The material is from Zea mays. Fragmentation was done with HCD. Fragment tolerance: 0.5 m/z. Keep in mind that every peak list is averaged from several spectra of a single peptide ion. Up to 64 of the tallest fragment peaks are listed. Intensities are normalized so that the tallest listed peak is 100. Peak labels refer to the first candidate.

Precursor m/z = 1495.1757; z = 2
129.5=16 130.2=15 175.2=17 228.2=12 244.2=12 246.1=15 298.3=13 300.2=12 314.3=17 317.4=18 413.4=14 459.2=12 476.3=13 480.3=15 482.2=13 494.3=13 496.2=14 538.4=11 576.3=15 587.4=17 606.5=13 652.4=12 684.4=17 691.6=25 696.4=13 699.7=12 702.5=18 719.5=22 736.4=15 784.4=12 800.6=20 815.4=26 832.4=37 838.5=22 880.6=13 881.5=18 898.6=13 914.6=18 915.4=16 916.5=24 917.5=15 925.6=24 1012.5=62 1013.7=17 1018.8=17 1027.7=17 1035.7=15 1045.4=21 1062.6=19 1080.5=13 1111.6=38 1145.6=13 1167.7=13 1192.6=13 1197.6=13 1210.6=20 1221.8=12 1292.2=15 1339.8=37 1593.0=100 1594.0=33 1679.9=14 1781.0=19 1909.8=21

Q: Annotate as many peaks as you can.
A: 228.2 -> b2-H2O | 246.1 -> b2 | 317.4 -> y3 | 459.2 -> b4-NH3 | 476.3 -> b4 | 576.3 -> y5 | 587.4 -> b5-H2O | 691.6 -> y6 | 719.5 -> b6 | 815.4 -> b7-NH3 | 832.4 -> b7 | 838.5 -> y7 | 916.5 -> b8-NH3 | 917.5 -> b8-NH3 M+1 | 925.6 -> y8 | 1012.5 -> y9 | 1062.6 -> b9-H2O | 1080.5 -> b9 | 1111.6 -> y10 | 1192.6 -> b10-NH3 | 1210.6 -> y11 | 1339.8 -> y12 | 1593.0 -> y15 | 1594.0 -> y15 M+1 | 1679.9 -> y16 | 1781.0 -> y17

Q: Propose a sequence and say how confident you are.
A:
#1 NMDDENLTFETSPGVEVVSSFDQMGIK, very high

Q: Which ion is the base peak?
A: mz=1593.0; ion=y15; description=the last 15 residues (PGVEVVSSFDQMGIK), charge 1+

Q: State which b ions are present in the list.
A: b2, b4, b6, b7 and b9.